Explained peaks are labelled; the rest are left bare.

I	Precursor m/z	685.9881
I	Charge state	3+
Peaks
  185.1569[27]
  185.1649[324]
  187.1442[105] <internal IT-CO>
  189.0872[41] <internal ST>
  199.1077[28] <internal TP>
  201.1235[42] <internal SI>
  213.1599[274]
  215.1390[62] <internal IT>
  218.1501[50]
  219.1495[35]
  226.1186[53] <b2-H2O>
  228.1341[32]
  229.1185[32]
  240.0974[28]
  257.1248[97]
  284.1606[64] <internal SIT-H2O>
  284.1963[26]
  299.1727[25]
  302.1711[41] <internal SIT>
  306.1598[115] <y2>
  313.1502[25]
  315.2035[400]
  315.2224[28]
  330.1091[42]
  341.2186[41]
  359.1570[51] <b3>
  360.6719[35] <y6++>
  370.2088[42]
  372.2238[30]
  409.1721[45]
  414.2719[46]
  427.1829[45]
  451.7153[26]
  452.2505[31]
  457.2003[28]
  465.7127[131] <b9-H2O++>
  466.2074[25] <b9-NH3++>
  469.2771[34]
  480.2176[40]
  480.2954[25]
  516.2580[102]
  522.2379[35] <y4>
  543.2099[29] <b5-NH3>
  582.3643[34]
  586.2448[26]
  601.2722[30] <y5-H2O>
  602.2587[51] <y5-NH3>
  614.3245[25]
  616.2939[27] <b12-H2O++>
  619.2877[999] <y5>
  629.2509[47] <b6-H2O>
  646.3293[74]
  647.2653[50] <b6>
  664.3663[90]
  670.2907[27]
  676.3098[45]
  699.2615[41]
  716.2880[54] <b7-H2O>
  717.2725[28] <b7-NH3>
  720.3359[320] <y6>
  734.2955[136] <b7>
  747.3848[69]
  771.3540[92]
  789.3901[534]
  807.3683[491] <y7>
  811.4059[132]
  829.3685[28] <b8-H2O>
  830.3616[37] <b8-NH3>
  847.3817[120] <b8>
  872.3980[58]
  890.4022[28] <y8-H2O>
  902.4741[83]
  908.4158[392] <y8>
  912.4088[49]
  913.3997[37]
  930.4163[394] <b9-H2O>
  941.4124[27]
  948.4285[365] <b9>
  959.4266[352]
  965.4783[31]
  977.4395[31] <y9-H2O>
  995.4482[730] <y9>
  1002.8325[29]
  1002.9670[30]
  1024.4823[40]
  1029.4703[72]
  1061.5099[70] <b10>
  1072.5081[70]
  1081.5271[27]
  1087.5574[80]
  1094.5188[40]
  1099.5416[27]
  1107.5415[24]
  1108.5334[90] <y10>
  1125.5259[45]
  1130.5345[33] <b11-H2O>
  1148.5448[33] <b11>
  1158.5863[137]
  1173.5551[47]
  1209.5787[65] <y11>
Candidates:
* DKDSNSSITISTSTPSEMR (0.99)
Modified residues: none
Precursor mass error: -0.1 ppm
Bond coverage: 12 of 18
Protein match: Serine/threonine-protein kinase AKL1 (AKL1, P38080)
Measured neutral mass: 2054.942 Da
Residues the ladder does not order: D1-D3, S4-S6, S16-E17, M18-R19

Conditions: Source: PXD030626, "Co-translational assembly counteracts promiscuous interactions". Organism: Saccharomyces cerevisiae. Sample details: material: affinity pull-down eluate. Proteins were digested with trypsin. Analysis was carried out on Orbitrap Fusion Lumos. Where isotope peaks gave a fragment's charge, it was converted to its singly charged m/z.